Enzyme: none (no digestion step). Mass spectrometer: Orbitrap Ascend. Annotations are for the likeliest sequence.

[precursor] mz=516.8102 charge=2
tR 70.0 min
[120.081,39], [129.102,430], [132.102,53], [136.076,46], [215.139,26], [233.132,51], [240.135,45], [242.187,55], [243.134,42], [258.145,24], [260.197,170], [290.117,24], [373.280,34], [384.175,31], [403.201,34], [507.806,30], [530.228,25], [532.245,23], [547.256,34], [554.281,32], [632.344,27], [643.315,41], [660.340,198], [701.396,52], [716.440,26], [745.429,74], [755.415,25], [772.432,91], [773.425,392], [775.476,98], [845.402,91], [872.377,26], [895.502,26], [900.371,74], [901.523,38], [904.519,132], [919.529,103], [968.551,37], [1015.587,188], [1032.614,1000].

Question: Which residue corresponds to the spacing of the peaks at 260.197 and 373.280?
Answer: Gap of 113.083 observed, consistent with residue mass 113.084 for leucine or isoleucine (L/I).

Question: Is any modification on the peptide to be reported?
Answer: No.

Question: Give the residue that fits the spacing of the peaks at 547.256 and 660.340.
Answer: A residue mass of 113.084, that of leucine or isoleucine (L/I), matches the observed gap of 113.084.

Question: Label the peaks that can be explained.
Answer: 132.102 y1 | 260.197 y2 | 373.280 y3 | 775.476 y7 | 904.519 y8 | 258.145 b2 | 547.256 b5 | 660.340 b6 | 773.425 b7 | 901.523 b8 | 242.187 y2-H2O | 240.135 b2-H2O | 530.228 b5-NH3 | 643.315 b6-NH3 | 755.415 b7-H2O | 632.344 a6 | 745.429 a7 | 507.806 p-H2O 2+ | 1032.614 p | 290.117 int SMA | 403.201 int SMAI

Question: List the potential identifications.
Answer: KESMAIIKL
Match confidence: very strong

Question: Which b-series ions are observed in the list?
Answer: b2, b5, b6, b7 and b8.

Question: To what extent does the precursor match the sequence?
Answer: The computed m/z is 516.8097; the error is therefore +0.9 ppm.

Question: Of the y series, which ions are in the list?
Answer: y1, y2, y3, y7 and y8.

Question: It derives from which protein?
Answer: Ras-related GTP-binding protein C (RRAGC, Q9HB90), residues 312 to 320.